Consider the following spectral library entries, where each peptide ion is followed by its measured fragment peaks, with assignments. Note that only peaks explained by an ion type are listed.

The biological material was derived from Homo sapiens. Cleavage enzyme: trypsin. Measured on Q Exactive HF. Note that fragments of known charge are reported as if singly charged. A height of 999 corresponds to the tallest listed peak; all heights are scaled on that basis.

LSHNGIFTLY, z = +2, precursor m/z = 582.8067
173.127 / 292 = a2
182.081 / 909 = y1
201.124 / 737 = b2
295.164 / 566 = y2
509.245 / 929 = b5
622.326 / 999 = b6
769.398 / 524 = b7
852.440 / 715 = b8-H2O
870.430 / 487 = b8
Probability correct: 99%